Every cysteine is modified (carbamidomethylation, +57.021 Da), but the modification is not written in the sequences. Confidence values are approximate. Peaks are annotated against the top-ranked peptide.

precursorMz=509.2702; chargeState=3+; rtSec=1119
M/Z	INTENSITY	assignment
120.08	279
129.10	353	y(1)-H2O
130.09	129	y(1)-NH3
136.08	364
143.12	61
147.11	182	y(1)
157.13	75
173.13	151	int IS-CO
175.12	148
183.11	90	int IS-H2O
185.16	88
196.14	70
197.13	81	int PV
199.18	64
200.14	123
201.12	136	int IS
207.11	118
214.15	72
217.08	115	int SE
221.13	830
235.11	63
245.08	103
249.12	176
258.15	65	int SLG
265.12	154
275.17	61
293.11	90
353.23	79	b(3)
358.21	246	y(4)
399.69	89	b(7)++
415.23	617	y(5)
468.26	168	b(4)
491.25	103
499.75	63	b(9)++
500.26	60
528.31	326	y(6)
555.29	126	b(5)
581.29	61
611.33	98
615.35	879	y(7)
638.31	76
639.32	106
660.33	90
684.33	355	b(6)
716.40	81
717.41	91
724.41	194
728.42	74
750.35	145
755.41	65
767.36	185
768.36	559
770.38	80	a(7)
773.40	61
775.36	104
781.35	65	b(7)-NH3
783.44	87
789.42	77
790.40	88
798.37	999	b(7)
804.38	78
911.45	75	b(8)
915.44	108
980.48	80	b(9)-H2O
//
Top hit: RPVDSENISLGPGGK, probability 0.99
Calculated mass: 1524.7896 Da | Error: -0.6 ppm | Bond coverage: 10 of 14 | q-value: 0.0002 | Precursor neutral mass: 1524.789 Da | Order not shown by the fragments: R1-V3, P12-G14

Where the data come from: Digestion was done with trypsin. Fragmentation method: HCD.